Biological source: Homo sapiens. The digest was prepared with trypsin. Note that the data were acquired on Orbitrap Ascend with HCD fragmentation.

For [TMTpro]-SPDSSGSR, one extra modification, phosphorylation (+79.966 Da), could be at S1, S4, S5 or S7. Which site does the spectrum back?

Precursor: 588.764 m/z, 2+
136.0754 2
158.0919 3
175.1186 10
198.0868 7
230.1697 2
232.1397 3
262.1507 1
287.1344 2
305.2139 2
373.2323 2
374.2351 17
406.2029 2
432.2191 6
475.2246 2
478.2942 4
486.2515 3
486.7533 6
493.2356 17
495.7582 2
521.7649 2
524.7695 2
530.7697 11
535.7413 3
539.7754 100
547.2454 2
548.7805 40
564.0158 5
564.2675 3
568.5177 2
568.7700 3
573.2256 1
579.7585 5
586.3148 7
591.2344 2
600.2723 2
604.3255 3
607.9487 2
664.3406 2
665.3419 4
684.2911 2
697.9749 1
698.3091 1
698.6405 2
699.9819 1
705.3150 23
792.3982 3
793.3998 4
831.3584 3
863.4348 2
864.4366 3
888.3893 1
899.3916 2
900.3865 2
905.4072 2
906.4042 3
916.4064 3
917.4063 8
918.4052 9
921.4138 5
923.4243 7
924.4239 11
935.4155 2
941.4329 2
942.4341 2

There is a fit between y5 at 493.2356, b3 at 684.2911 and y7 at 705.3150 and S1, and none between y5 at 493.2356, b3 at 684.2911 and y7 at 705.3150 and S4. For y4 at 406.2029, y5 at 493.2356 and y7 at 705.3150, S1 gives a match and placement on S5 gives none. S1 accounts for y4 at 406.2029, y5 at 493.2356 and y7 at 705.3150, which S7 cannot do. site: S1 | peptide: [TMTpro]-S[Phospho]PDSSGSR.

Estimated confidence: 99%
Annotation: y1-NH3 158.0919; y1 175.1186; y2 262.1507; cleaved tag 305.2139; y4 406.2029; y5-H2O 475.2246; y5 493.2356; parent-H3PO4++ 539.7754; parent-H2O++ 579.7585; b3-H3PO4 586.3148; y6-NH3 591.2344; b3 684.2911; y7 705.3150